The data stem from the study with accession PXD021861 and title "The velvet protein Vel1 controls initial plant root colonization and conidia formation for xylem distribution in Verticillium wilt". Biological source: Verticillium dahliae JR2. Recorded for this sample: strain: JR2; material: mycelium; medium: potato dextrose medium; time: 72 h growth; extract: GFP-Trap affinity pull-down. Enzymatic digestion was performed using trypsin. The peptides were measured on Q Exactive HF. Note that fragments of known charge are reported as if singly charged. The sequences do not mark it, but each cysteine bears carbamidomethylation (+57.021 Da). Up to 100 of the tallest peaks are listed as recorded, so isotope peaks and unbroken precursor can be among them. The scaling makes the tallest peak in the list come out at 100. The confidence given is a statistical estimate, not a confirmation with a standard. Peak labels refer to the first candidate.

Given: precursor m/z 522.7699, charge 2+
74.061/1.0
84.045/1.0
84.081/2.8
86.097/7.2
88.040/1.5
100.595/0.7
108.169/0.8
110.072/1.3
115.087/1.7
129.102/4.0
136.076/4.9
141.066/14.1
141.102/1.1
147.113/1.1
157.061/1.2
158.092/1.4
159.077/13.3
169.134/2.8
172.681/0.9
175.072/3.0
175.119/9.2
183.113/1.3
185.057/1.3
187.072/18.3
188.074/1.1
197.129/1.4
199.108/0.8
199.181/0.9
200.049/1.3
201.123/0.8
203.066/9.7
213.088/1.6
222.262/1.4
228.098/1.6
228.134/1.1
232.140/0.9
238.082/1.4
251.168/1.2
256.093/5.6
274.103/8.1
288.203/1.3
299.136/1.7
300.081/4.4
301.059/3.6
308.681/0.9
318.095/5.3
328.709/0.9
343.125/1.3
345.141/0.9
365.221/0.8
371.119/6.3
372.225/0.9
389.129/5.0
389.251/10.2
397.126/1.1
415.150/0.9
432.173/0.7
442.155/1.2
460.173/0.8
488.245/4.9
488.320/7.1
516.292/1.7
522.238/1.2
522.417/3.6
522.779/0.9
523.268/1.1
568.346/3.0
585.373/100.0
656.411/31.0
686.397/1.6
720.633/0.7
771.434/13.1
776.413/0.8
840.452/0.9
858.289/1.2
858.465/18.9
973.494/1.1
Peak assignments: imm(T) at 74.06 | imm(L/I) at 86.10 | imm(D) at 88.04 | y1-NH3 at 158.09 | a2 at 159.08 | PV-CO internal at 169.13 | DS-CO internal at 175.07 | y1 at 175.12 | VT-H2O internal at 183.11 | DS-H2O internal at 185.06 | b2 at 187.07 | b2 isotope at 188.07 | PV internal at 197.13 | VT internal at 201.12 | DS internal at 203.07 | b3-H2O at 256.09 | b3 at 274.10 | y2 at 288.20 | DSD-H2O internal at 300.08 | DSD internal at 318.10 | y6++ at 328.71 | b4-H2O at 371.12 | y3-NH3 at 372.23 | b4 at 389.13 | y3 at 389.25 | a5 at 432.17 | b5-H2O at 442.16 | b5 at 460.17 | y4 at 488.32 | y5-NH3 at 568.35 | y5 at 585.37 | y6 at 656.41 | y7 at 771.43 | y8-H2O at 840.45 | y8 at 858.47 | y9 at 973.49
Sequence: ADSDAPVTLR
Confidence in the match: 0.99
Lower-ranked matches: none
Elemental formula: C43H73N13O17
Calculated monoisotopic mass: 1043.5247 Da
Error: +0.5 ppm
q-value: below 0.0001
Species: Verticillium dahliae
Observed mass: 1043.525 Da